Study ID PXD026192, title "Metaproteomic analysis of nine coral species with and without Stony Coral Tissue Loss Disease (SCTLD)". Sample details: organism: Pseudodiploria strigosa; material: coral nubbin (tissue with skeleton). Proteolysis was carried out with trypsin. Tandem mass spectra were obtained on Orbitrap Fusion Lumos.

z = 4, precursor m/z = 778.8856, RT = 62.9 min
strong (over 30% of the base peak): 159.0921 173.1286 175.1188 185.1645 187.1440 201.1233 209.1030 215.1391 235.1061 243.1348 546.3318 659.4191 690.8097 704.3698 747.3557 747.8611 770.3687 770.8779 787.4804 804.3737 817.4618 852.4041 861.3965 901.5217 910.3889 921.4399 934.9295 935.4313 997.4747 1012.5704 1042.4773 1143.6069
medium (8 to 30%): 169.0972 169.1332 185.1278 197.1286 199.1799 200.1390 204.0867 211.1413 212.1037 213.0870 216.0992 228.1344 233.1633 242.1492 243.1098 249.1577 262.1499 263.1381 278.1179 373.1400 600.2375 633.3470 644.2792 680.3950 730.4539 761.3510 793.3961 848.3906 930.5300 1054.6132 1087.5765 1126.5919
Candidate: HAETELNDARDQINNFTNQNGALAATKR
Reliability: 99%
Molecular formula: C128H206N44O47
Explained intensity: 50%
Bonds covered: 14 of 27
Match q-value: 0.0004
Measured neutral mass: 3111.513 Da
Interpreted peaks: 175.1188 is y1, 901.5217 is y9, 659.4191 is y6, 787.4804 is y8, 861.3965 is b15++, 209.1030 is b2, 546.3318 is y5, 804.3737 is b14++, 215.1391 is internal-EL-CO, 935.4313 is b16++ isotope, 1042.4773 is b18++, 747.8611 is b13++ isotope, 747.3557 is b13++, 934.9295 is b16++, 690.8097 is b12++, 910.3889 is b8, 243.1348 is internal-EL, 228.1344 is internal-LN, 242.1492 is internal-QI, 1126.5919 is y11-NH3, 185.1278 is internal-AL, 200.1390 is internal-LN-CO, 216.0992 is internal-TN, 243.1098 is internal-NQ, 730.4539 is y7